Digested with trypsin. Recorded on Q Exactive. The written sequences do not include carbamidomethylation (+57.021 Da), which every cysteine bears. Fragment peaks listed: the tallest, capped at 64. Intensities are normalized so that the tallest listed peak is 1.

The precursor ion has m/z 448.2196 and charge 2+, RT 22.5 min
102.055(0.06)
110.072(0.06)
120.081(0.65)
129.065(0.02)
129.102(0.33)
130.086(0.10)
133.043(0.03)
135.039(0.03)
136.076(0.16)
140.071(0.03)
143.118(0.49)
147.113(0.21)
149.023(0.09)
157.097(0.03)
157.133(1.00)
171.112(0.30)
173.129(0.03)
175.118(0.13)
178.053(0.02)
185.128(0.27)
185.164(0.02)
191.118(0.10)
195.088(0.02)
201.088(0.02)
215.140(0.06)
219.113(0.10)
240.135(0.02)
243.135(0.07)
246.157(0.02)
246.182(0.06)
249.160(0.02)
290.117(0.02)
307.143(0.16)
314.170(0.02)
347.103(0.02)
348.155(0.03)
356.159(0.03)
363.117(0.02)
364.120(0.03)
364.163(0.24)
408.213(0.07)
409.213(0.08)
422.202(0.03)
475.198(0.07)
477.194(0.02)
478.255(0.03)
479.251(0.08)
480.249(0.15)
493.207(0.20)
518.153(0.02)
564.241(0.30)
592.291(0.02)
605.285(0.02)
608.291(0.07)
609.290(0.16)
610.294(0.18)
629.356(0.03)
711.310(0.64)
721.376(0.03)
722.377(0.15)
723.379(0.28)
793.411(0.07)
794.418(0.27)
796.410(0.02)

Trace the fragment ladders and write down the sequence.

Precursor (2+) at m/z 448.2196: neutral mass 894.425 Da.

Reading from the C-terminal end, the y series starts at water plus a proton (19.018):
y1 147.113: +128.095 = K
y2 307.143: +160.030 = C(+57.02)
y3 364.163: +57.020 = G
y4 493.207: +129.044 = E
y5 564.241: +71.034 = A
y6 711.310: +147.069 = F
What is left from the last y ion to MH+: 184.12 = maybe A + L/I; order not shown

That gives [184.12]FAEGCK; these steps do not settle the rest.

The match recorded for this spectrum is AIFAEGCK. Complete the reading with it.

184.12 Da is AI, whose residues add up to 184.121.
Its calculated mass is 894.427 Da, and the precursor gives 894.425.

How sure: very high
Matched peaks:
102.055 immonium E
120.081 immonium F
129.102 y1-18
130.086 y1-17
133.043 immonium C(cam)
147.113 y1
157.133 a2
185.128 b2
191.118 internal-FA-28
201.088 internal-AE
219.113 internal-FA
290.117 y2-17
307.143 y2
347.103 internal-EGC
348.155 internal-FAE
356.159 y6(2+)
364.163 y3
475.198 y4-18
493.207 y4
564.241 y5
711.310 y6